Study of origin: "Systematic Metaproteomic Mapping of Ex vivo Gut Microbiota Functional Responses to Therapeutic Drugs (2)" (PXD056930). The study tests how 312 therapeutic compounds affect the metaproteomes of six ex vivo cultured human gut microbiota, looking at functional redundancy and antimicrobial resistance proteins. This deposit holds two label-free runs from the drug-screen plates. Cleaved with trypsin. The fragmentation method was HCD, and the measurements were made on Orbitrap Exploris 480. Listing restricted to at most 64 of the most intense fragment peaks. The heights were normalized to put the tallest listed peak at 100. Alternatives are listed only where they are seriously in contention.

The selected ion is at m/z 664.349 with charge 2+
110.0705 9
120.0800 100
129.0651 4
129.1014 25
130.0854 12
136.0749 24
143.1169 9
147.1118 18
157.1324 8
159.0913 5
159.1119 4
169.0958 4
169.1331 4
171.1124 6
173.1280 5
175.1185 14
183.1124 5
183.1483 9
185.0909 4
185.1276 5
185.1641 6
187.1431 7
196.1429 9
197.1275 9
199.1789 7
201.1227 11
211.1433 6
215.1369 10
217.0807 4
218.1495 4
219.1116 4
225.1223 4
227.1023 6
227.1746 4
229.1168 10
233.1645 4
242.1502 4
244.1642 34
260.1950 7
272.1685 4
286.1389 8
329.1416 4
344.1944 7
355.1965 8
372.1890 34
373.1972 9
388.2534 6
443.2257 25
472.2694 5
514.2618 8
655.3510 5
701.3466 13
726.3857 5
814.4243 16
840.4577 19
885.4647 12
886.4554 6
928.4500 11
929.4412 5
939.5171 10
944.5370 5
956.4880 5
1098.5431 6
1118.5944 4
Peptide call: (-17.03)-QLFAAINDVEPK [0.99]
Modified residues: cyclisation to pyroglutamate on the N-terminus
Formula: C61H94N14O19
Calculated mass: 1326.6820 Da
Explained intensity: 58%
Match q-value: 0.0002
Stretches of unproven order: Q1-L2, N7-D8, V9-E10
Explained peaks: 120.08 imm. F; 129.10 y1-H2O; 130.09 y1-NH3; 147.11 y1; 157.13 int. AI-CO; 185.13 int. AI; 197.13 a2; 201.12 int. VE-CO; 219.11 int. FA; 225.12 b2; 227.10 int. EP; 229.12 int. VE; 244.16 y2; 329.14 int. NDV; 344.19 a3; 355.20 y3-H2O; 372.19 b3; 443.23 b4; 472.27 y4; 514.26 b5; 701.35 y6; 814.42 y7; 885.46 y8; 956.49 y9